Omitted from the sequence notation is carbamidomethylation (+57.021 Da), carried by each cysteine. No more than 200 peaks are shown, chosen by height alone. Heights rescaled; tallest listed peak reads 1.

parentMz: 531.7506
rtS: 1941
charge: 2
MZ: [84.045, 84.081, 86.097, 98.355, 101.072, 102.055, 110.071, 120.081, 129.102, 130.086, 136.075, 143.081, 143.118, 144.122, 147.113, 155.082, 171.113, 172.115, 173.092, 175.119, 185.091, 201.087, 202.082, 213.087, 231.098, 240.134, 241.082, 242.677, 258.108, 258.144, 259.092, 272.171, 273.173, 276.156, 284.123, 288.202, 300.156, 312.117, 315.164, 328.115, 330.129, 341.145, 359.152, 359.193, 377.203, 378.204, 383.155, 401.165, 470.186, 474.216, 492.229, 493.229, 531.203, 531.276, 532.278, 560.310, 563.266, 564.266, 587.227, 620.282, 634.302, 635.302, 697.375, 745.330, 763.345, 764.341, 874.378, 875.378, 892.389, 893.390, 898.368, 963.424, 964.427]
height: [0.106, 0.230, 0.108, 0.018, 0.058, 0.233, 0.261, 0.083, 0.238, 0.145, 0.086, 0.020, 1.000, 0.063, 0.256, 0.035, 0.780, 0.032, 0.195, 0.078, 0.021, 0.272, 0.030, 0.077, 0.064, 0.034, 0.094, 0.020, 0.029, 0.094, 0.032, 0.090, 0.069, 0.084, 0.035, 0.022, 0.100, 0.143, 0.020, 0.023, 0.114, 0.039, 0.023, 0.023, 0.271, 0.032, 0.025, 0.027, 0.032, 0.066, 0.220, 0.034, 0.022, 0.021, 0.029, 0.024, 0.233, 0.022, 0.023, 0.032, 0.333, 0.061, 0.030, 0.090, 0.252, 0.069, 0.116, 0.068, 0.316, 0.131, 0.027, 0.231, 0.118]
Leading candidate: VAEEAADTEK - confident
Mods: none | Calculated monoisotopic mass: 1061.4877 Da | Error: -1.0 ppm | Measured neutral mass: 1061.487 Da
Interpreted peaks: {"84.045": "E-H2O immonium", "84.081": "K-NH3 immonium", "102.055": "E immonium", "129.102": "y1-H2O", "130.086": "y1-NH3", "143.081": "internal AA", "143.118": "a2", "144.122": "a2 isotope", "147.113": "y1", "171.113": "b2", "172.115": "b2 isotope", "173.092": "internal AE-CO", "201.087": "internal AE", "213.087": "internal TE-H2O", "231.098": "internal TE", "241.082": "internal EE-H2O", "258.108": "internal AAD", "258.144": "y2-H2O", "259.092": "internal EE", "276.156": "y2", "300.156": "b3", "312.117": "internal AEE-H2O", "330.129": "internal AEE", "359.193": "y3-H2O", "377.203": "y3", "378.204": "y3 isotope", "401.165": "internal AEEA", "474.216": "y4-H2O", "492.229": "y4", "493.229": "y4 isotope", "563.266": "y5", "564.266": "y5 isotope", "634.302": "y6", "635.302": "y6 isotope", "745.330": "y7-H2O", "763.345": "y7", "874.378": "y8-H2O", "875.378": "y8-H2O isotope", "892.389": "y8", "893.390": "y8 isotope", "963.424": "y9", "964.427": "y9 isotope"}

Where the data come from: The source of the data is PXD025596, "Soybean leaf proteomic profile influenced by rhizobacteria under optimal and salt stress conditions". Species of origin: Glycine max. Proteins were proteolysed with trypsin. Data were collected on Q Exactive HF.